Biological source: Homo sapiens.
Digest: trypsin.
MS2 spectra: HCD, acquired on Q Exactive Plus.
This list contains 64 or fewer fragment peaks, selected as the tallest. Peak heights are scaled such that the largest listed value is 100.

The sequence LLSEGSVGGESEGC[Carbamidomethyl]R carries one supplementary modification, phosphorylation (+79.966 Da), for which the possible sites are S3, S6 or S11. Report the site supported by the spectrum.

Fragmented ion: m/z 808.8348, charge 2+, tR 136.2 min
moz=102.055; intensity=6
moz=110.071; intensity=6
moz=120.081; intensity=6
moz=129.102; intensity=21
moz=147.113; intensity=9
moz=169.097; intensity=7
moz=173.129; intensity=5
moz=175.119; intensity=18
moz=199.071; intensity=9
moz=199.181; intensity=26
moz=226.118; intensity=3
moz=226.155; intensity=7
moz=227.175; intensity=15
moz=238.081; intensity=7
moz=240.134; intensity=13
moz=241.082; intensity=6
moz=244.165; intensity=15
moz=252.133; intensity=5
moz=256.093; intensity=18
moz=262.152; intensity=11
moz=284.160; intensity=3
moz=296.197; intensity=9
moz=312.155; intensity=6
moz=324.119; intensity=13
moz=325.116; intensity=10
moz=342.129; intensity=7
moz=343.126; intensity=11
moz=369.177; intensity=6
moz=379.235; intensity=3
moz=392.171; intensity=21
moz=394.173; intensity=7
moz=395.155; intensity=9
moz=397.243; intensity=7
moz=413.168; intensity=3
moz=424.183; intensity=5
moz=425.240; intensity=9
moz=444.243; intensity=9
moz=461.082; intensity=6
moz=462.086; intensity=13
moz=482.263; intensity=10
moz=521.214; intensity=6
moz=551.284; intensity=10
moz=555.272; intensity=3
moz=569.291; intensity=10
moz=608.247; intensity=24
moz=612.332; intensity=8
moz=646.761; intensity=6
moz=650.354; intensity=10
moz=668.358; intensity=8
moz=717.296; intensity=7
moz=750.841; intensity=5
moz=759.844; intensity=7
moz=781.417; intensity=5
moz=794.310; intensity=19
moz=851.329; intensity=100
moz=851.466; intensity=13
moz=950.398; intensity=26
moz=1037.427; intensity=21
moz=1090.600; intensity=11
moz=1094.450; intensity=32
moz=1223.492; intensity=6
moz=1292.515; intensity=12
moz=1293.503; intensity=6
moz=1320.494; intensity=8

The modification must be on S3, not on S6, to fit b3 at 394.173, y10 at 1037.427 and y11 at 1094.450. y8 at 851.329, y9 at 950.398 and y11 at 1094.450 will fit S3 but will not fit S11. The position is S3, as in LLS[Phospho]EGSVGGESEGC[Carbamidomethyl]R.

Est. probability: 0.99
Marked peaks: 175.119 y1, 392.171 y3, 521.214 y4, 608.247 y5, 794.310 y7, 851.329 y8, 950.398 y9, 1037.427 y10, 1094.450 y11, 1223.492 y12, 227.175 b2, 394.173 b3, 1292.515 y13-H3PO4, 646.761 y13-H3PO4++, 296.197 b3-H3PO4, 425.240 b4-H3PO4, 482.263 b5-H3PO4, 569.291 b6-H3PO4, 668.358 b7-H3PO4, 199.181 a2, 759.844 precursor-H3PO4++, 102.055 immonium E